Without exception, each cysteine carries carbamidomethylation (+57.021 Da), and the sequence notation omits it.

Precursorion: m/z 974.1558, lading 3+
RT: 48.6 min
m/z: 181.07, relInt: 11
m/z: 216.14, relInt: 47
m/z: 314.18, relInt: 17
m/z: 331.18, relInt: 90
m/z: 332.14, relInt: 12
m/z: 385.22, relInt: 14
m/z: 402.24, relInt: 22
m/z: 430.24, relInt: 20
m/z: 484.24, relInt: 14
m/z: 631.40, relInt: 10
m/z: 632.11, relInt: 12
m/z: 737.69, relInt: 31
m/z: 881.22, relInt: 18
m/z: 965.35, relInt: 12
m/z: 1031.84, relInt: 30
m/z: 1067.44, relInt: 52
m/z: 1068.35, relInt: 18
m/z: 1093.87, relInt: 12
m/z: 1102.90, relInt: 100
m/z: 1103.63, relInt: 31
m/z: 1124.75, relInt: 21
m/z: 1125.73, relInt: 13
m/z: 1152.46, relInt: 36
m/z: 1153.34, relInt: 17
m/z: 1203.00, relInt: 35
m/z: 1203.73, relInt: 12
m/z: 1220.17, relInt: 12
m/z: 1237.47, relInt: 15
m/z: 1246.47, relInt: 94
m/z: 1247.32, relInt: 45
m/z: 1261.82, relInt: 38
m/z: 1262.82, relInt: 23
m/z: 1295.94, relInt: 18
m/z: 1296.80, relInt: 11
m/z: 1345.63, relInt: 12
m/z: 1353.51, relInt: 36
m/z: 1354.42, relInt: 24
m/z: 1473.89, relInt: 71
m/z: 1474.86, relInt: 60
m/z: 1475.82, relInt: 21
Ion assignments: 216.14 -> b2, 314.18 -> b3-17, 331.18 -> b3, 402.24 -> a4, 430.24 -> b4, 737.69 -> y13^2+, 881.22 -> y16^2+, 1031.84 -> y19^2+, 1067.44 -> y20^2+, 1102.90 -> y21^2+, 1124.75 -> y10, 1125.73 -> y10 13C, 1152.46 -> y22^2+, 1203.00 -> y23^2+, 1246.47 -> y24^2+, 1261.82 -> y11, 1262.82 -> y11 13C, 1295.94 -> y25^2+, 1353.51 -> y26^2+, 1473.89 -> y13, 1474.86 -> y13 13C
Candidate peptides:
- SQDVSTVAADGESTVPDHGPLRPTGLWK (90%)
Formula: C126H198N36O44
Explained intensity: 73%
Bonds covered: 12 of 27
Source protein: Uncharacterized protein (Tb11.01.6320, Q381W5)
Residues: 95-122
Observed mass: 2919.446 Da
Order taken from the database: S1-Q2, D10-E12, S13-V15, P16-D17, G19-K28

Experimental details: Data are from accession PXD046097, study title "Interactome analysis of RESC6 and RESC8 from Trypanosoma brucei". Biological source: Trypanosoma brucei. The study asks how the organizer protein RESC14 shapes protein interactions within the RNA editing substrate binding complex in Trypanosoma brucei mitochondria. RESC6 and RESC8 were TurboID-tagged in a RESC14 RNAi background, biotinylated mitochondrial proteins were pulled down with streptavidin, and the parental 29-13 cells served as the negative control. Sample details: strain: procyclic form 29-13; material: mitochondrial extract; extract: streptavidin pulldown of biotinylated proteins; genotype: RESC6-TurboID, RESC14 RNAi. Digested with trypsin. MS instrument: Orbitrap Fusion Lumos | fragmentation: HCD. Low-resolution MS/MS; allow 0.5 m/z on fragment masses.